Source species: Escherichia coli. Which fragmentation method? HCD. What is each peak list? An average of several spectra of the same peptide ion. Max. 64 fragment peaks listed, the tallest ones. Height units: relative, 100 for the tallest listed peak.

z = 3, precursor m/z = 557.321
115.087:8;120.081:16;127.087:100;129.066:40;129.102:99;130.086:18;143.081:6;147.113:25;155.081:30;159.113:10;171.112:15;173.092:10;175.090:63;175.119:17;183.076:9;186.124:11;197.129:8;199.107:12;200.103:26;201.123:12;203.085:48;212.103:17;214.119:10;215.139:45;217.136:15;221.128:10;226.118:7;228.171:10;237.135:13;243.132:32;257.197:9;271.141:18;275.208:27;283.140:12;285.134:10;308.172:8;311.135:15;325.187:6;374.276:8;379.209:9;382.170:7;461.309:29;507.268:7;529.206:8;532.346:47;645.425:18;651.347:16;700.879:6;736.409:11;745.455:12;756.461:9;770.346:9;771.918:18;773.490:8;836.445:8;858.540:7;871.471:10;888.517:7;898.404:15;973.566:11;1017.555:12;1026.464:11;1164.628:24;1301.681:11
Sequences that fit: {"TPNVSVVDLTVRLEK": "probable"}
Modified residues: none
Chemical formula: C73H128N20O24
Calculated monoisotopic mass: 1668.9410 Da
Matched intensity: 17%
Residues the ladder does not order: T1-P2, N3-V7, T10-E14
Fragment ions:
| m/z | ion |
|---|---|
| 129.10 | y1-H2O |
| 130.09 | y1-NH3 |
| 147.11 | y1 |
| 171.11 | a2 |
| 199.11 | b2 |
| 745.46 | y6 |
| 858.54 | y7 |
| 973.57 | y8 |